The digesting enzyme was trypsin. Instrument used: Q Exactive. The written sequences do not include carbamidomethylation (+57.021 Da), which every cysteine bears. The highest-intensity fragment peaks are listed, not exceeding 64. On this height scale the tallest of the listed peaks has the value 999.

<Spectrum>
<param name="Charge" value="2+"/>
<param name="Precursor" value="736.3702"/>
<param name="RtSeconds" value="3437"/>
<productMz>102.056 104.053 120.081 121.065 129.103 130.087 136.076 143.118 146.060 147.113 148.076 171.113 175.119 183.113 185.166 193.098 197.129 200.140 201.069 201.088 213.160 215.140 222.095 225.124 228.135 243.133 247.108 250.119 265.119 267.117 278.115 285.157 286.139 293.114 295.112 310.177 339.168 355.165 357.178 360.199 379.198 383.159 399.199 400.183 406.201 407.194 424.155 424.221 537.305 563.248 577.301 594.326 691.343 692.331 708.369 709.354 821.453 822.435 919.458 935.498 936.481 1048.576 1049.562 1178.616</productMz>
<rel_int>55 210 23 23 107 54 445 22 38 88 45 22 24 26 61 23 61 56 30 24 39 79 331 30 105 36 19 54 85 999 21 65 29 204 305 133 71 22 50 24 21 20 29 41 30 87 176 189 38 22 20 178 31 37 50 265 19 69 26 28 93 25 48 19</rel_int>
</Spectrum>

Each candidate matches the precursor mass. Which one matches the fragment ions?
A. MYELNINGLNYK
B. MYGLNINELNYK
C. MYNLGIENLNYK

The answer is A, MYELNINGLNYK.

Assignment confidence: 99%
Ion assignments: 102.056 is immonium E | 104.053 is immonium M | 129.103 is y1-H2O | 130.087 is y1-NH3 | 136.076 is immonium Y | 143.118 is internal GL-CO | 147.113 is y1 | 171.113 is internal GL | 200.140 is internal LN-CO | 215.140 is internal EL-CO | 225.124 is internal EL-H2O | 228.135 is internal LN | 243.133 is internal EL | 250.119 is internal NY-CO | 265.119 is internal YE-CO | 267.117 is a2 | 278.115 is internal NY | 285.157 is internal ING | 293.114 is internal YE | 295.112 is b2 | 310.177 is y2 | 339.168 is internal ELN-H2O | 357.178 is internal ELN | 399.199 is internal NING | 406.201 is internal YEL | 407.194 is y3-NH3 | 424.155 is b3 | 424.221 is y3 | 537.305 is y4 | 577.301 is y5-NH3 | 594.326 is y5 | 691.343 is y6-NH3 | 708.369 is y6 | 821.453 is y7 | 935.498 is y8 | 1048.576 is y9